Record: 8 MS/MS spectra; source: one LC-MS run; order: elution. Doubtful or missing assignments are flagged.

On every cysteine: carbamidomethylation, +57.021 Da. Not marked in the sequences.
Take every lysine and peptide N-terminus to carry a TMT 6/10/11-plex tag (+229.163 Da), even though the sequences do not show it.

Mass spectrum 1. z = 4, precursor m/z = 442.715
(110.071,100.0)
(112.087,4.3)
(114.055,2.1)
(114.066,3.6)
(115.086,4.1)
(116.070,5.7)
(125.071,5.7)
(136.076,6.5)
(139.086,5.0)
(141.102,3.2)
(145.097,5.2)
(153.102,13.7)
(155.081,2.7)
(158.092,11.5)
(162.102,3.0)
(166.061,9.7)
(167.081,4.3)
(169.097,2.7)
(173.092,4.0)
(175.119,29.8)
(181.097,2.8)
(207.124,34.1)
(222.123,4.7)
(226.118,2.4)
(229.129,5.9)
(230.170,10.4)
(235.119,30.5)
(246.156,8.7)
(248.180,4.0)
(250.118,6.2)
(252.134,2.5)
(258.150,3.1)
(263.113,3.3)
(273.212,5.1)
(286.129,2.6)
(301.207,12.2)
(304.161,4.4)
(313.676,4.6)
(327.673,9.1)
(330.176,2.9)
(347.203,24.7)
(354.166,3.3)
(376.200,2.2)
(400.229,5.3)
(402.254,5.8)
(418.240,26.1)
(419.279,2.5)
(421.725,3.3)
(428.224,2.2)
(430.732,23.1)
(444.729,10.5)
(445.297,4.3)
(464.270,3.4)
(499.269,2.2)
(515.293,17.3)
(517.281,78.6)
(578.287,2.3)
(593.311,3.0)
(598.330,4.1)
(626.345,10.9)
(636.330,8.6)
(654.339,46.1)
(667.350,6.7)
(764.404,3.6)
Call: ATDHPHPST(ph)PATAR
Reliability: fairly confident
Other contenders: ATDHPHPS(ph)TPATAR, doubtful
The doubt is over which residue is modified.
Fragment annotation, assuming the first: 110.071 imm(H) | 517.281 b3 | 654.339 b4 | 207.124 internal HP-CO | 235.119 internal HP | 175.119 y1 | 418.240 y4 | 347.203 y3 | 515.293 y5 | 301.207 b1 | 158.092 y1-NH3 | 626.345 a4 | 444.729 b6 2+ | 230.170 tag ion | 327.673 b4 2+ | 246.156 y2 | 636.330 b4-H2O | 229.129 y2-NH3 | 402.254 b2 | 400.229 y4-H2O | 145.097 internal AT-CO | 273.212 a1 | 112.087 imm(R-NH3) | 598.330 y6-H3PO4 | 173.092 internal AT | 141.102 internal PA-CO | 258.150 y5 2+ | 330.176 y3-NH3 | 169.097 internal PA | 155.081 internal AT-H2O | 578.287 b9-H3PO4 2+ | 376.200 b5 2+ | 499.269 b3-H2O

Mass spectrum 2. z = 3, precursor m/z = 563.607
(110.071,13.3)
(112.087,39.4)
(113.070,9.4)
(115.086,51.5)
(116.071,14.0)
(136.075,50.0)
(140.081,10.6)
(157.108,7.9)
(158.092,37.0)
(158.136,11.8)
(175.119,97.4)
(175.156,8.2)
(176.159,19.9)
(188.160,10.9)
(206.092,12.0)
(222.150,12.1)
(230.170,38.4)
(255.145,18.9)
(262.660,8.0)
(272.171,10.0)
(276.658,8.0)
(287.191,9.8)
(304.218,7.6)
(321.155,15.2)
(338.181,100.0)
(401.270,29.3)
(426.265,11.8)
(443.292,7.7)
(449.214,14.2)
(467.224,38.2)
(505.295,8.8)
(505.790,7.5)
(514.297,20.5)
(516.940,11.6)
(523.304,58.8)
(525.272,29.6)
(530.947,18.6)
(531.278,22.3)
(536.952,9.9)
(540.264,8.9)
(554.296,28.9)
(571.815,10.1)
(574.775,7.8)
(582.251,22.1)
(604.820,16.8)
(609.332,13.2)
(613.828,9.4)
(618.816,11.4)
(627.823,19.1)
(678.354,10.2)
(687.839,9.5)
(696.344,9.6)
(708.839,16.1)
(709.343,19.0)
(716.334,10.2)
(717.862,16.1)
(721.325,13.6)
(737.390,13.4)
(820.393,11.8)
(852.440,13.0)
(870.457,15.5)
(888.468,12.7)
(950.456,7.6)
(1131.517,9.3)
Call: GRS(ph)GGQVRDEYR
Reliability: confident
Fragment annotation: 338.181 y2 | 175.119 y1 | 136.075 imm(Y) | 112.087 imm(R-NH3) | 230.170 tag ion | 467.224 y3 | 158.092 y1-NH3 | 531.278 p-H3PO4 3+ M+1 | 582.251 y4 | 530.947 p-H3PO4 3+ | 321.155 y2-NH3 | 449.214 y3-H2O | 721.325 y5-NH3 | 222.150 b2 2+ | 426.265 b2-NH3 | 820.393 y6-NH3 | 287.191 b1 | 540.264 y9 2+ | 505.295 b8-H3PO4 2+ | 157.108 y1-H2O | 574.775 y10-H3PO4 2+ | 443.292 b2

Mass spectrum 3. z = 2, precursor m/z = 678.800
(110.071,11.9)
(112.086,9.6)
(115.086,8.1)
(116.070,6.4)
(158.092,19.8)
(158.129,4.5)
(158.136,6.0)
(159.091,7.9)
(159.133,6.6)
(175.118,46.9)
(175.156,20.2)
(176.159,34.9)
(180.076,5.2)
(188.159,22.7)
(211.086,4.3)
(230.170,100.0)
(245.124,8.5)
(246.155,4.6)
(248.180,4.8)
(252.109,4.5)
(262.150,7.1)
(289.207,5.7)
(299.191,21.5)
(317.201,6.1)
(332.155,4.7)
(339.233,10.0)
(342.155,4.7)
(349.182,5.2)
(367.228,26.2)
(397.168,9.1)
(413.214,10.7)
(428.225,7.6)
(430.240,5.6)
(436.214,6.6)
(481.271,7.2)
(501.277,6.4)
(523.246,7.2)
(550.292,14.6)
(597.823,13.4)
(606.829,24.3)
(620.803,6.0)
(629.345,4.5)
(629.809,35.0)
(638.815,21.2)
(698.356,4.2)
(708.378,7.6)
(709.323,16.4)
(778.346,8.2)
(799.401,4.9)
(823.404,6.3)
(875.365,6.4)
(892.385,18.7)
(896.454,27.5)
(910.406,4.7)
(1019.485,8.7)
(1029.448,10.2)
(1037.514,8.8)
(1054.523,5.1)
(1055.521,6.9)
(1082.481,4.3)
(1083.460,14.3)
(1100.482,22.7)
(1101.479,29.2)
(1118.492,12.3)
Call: HNS(ph)WSSSSR
Reliability: confident
Fragment annotation: 230.170 tag ion | 175.118 y1 | 629.809 p-H3PO4 2+ | 367.228 b1 | 158.092 y1-NH3 | 892.385 y8-H3PO4 | 709.323 y6 | 550.292 b3-H3PO4 | 110.071 imm(H) | 339.233 a1 | 112.086 imm(R-NH3) | 245.124 y2-NH3 | 778.346 y7-H3PO4 | 159.091 imm(W) | 481.271 b2 | 523.246 y5 | 262.150 y2 | 436.214 y4 | 823.404 b5-H3PO4 | 349.182 y3 | 332.155 y3-NH3

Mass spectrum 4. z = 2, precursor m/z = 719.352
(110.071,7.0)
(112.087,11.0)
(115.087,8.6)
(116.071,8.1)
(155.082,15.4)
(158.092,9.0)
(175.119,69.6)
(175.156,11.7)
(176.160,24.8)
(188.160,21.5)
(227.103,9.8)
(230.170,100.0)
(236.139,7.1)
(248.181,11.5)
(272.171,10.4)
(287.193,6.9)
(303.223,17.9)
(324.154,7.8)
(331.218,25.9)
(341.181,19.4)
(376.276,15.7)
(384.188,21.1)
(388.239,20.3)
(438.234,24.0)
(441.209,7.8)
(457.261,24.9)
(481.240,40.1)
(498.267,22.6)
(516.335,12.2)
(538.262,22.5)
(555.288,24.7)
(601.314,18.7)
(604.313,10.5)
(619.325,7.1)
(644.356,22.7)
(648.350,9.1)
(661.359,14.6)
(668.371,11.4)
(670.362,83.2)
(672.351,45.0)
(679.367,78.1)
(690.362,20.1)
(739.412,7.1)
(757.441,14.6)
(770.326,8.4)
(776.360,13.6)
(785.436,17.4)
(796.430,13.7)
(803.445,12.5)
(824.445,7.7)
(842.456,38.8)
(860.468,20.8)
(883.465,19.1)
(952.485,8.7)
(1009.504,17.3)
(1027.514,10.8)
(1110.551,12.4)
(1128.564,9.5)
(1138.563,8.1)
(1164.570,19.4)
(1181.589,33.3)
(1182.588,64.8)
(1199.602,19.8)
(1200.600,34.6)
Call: TGS(ph)SGALGPPER
Reliability: confident
Fragment annotation: 230.170 tag ion | 670.362 p-H3PO4 2+ | 175.119 y1 | 672.351 b6-H3PO4 | 481.240 y4-NH3 | 842.456 b8-H3PO4 | 331.218 b1 | 457.261 b3-H3PO4 | 555.288 y5 | 498.267 y4 | 538.262 y5-NH3 | 384.188 y3-NH3 | 388.239 b2 | 883.465 y9 | 601.314 b5-H3PO4 | 303.223 a1 | 785.436 b7-H3PO4 | 1009.504 y11-H3PO4 | 155.082 internal GP | 796.430 y8 | 668.371 y6 | 112.087 imm(R-NH3) | 227.103 internal PE | 158.092 y1-NH3 | 952.485 y10-H3PO4 | 770.326 b6 | 324.154 internal PPE | 739.412 y7

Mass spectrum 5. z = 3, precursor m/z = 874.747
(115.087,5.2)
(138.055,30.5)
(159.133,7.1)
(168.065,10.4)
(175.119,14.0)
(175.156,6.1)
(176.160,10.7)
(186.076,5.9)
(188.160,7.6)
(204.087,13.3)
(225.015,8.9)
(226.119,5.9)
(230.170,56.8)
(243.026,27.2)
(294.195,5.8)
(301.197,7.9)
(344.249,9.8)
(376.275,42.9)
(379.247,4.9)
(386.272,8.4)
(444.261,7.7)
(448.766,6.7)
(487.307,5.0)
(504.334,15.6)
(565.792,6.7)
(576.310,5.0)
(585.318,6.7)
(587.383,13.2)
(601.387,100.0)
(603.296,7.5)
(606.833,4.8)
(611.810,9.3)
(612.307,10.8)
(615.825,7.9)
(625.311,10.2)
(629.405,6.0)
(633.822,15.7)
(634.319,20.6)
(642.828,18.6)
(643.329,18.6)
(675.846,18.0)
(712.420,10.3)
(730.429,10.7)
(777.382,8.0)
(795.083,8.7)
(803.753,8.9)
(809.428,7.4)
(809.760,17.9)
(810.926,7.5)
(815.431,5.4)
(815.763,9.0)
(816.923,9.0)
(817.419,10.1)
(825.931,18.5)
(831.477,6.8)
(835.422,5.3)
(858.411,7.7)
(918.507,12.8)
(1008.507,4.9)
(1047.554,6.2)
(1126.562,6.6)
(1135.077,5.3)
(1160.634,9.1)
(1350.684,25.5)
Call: RSRPTS(ph)EGS(ph)DIESTEPQK
Reliability: doubtful
Other contenders: RSRPTS(ph)EGSDIES(ph)TEPQK, doubtful; RSRPT(ph)SEGS(ph)DIESTEPQK, doubtful; RSRPT(ph)SEGSDIES(ph)TEPQK, doubtful
The doubt is over which residue is modified.
Fragment annotation, assuming the first: 601.387 y3 | 230.170 tag ion | 376.275 y1 | 504.334 y2 | 918.507 y6 | 730.429 y4 | 712.420 y4-H2O | 1160.634 y8 | 386.272 b1 | 301.197 y3 2+ | 831.477 y5 | 448.766 b6-H3PO4 2+ | 1047.554 y7 | 629.405 b3 | 487.307 y2-NH3

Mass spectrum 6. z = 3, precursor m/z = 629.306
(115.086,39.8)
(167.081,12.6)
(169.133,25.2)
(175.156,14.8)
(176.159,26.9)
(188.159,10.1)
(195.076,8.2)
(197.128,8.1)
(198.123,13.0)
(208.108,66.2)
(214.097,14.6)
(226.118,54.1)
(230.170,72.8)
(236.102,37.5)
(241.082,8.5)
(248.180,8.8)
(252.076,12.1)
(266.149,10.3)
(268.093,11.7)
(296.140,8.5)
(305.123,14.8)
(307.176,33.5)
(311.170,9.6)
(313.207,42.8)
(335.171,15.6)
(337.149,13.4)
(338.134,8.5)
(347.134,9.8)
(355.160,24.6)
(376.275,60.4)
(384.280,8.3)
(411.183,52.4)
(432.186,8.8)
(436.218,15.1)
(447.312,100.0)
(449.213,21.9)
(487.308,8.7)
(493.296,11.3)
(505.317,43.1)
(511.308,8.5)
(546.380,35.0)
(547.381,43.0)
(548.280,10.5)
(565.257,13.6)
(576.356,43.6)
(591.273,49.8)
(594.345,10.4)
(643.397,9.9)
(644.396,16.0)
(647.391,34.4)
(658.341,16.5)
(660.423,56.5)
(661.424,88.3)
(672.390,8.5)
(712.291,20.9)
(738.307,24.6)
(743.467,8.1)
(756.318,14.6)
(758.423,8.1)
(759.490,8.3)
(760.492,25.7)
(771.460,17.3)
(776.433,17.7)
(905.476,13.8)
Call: T(ph)PTM(ox)PQEEAAEK
Reliability: confident
Fragment annotation: 230.170 tag ion | 376.275 y1 | 411.183 b1 | 591.273 b3-H2O | 576.356 y3 | 505.317 y2 | 647.391 y4 | 355.160 internal PQE | 738.307 b4-H2O | 776.433 y5 | 658.341 b4-H3PO4 | 756.318 b4 | 905.476 y6 | 337.149 internal PQE-H2O | 487.308 y2-H2O | 511.308 b3-H3PO4 | 758.423 y5-H2O

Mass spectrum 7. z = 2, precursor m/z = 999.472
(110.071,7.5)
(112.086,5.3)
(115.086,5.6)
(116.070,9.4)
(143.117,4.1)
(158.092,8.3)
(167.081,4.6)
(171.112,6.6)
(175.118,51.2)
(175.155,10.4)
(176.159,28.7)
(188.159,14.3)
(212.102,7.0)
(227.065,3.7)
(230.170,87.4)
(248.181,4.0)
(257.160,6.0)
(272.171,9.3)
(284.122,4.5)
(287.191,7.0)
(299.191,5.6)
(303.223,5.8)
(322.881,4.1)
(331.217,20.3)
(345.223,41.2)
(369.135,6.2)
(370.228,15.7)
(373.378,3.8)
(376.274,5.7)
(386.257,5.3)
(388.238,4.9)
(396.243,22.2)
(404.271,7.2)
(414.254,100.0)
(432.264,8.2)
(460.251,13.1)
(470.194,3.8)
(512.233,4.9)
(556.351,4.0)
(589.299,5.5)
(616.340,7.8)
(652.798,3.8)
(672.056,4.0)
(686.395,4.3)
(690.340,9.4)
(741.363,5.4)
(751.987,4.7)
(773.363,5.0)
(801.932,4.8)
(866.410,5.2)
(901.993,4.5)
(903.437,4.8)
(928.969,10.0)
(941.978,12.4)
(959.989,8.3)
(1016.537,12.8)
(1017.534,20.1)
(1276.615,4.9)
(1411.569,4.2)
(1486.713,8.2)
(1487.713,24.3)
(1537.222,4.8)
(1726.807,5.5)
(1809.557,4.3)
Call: TT(ph)PNSGDVQVTEDAVR
Reliability: fairly confident
Fragment annotation: 414.254 b2-H3PO4 | 230.170 tag ion | 175.118 y1 | 345.223 y3 | 331.217 b1 | 460.251 y4 | 1016.537 y9 | 690.340 y6 | 158.092 y1-NH3 | 1486.713 y14 | 257.160 y2-NH3 | 303.223 a1 | 589.299 y5 | 112.086 imm(R-NH3) | 512.233 b2

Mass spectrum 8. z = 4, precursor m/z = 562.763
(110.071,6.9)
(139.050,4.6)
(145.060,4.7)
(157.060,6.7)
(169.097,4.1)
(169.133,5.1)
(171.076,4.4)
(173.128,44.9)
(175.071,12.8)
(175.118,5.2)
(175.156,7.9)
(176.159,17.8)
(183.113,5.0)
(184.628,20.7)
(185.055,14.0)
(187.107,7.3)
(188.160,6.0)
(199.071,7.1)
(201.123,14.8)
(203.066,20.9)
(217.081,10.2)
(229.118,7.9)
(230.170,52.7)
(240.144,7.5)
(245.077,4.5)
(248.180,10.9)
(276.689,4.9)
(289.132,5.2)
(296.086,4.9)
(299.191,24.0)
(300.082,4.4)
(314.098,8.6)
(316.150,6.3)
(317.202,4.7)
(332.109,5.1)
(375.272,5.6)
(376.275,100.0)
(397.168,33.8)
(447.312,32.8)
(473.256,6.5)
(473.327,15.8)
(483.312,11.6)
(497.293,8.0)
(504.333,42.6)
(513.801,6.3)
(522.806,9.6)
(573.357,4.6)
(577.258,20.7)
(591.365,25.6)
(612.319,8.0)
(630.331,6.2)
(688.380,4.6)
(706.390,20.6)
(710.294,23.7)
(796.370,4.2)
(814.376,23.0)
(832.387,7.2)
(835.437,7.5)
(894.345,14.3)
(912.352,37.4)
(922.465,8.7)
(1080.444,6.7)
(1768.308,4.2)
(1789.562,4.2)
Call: S(ph)PTDSDVSLDSEDSGAK
Reliability: confident
Fragment annotation: 376.275 y1 | 230.170 tag ion | 173.128 internal SL-CO | 504.333 y3 | 912.352 b6 | 397.168 b1 | 447.312 y2 | 591.365 y4 | 710.294 b4 | 814.376 b6-H3PO4 | 203.066 internal DS | 577.258 b3-H2O | 706.390 y5 | 201.123 internal SL | 894.345 b6-H2O | 185.055 internal DS-H2O | 175.071 internal DS-CO | 217.081 internal TD | 922.465 y7 | 314.098 internal DSE-H2O | 612.319 b4-H3PO4 | 497.293 b3-H3PO4 | 229.118 internal LD | 835.437 y6 | 187.107 internal VS | 199.071 internal TD-H2O | 1080.444 b8-H2O | 316.150 internal SLD | 332.109 internal DSE | 183.113 internal SL-H2O | 145.060 internal SG | 573.357 y4-H2O | 688.380 y5-H2O | 245.077 internal ED | 169.097 internal VS-H2O

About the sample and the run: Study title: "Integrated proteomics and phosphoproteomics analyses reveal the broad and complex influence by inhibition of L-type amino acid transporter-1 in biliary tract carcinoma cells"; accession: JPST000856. organism=Homo sapiens. Sample details: strain: KKU-100; material: biliary tract cancer cells; extract: IMAC phosphopeptide enrichment. The peptides come from proteins digested with trypsin. MS/MS acquired on Q Exactive.